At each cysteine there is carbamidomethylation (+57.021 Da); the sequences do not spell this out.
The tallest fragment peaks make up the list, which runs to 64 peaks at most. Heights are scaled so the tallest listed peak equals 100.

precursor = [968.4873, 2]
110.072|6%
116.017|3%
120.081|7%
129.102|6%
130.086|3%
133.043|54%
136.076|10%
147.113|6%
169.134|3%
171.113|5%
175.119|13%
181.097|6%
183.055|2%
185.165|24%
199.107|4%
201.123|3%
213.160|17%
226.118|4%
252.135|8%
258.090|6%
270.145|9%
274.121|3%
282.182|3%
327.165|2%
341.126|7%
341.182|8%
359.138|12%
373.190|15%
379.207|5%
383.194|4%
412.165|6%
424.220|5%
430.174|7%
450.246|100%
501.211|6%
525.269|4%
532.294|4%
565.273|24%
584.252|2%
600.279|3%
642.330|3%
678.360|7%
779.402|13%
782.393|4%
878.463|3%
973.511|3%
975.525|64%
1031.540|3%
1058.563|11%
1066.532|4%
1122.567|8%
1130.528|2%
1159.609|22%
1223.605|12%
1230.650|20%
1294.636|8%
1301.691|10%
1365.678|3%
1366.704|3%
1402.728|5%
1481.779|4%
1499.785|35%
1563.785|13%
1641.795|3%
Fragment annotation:
450.246  y4
975.525  y9
133.043  immonium C(cam)
1499.785  y15-CH4SO
185.165  a2
565.273  y5
1159.609  y11-CH4SO
1230.650  y12-CH4SO
213.160  b2
373.190  b3
1563.785  y15
175.119  y1
779.402  y7
359.138  int CPT
1223.605  y11
1058.563  y10-CH4SO
1301.691  y13-CH4SO
270.145  int PTA
1294.636  y12
252.135  int PTA-H2O
1122.567  y10
341.182  int PTAA
341.126  int CPT-H2O
430.174  int CPTA
678.360  y6
120.081  immonium F
258.090  int CP
181.097  int PT-H2O
379.207  y3
171.113  int PT-CO
1402.728  y14-CH4SO
199.107  int PT
782.393  y15++
878.463  y8
1365.678  y13
201.123  int VT
274.121  int IC
642.330  b6
First choice: VICPTAATM(ox)PVTLN(deam)AGFR
How sure: firm, 99%
Formula: C84H138N22O26S2
Calculated mass: 1934.9594 Da
Share of listed intensity explained: 85%
Backbone bonds with an ion: 14 of 17
Taxon: Spodoptera frugiperda

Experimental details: The study's record names Spodoptera frugiperda and Trichoplusia ni. Sample details: strain: Sf21; material: cells; extract: tryptic peptides, high pH reversed-phase prefractionated; method: MaxQuant Andromeda peak list, HCD FTMS. Protein cleavage by trypsin. Fragments with a clear isotope pattern were recalculated as singly charged ions.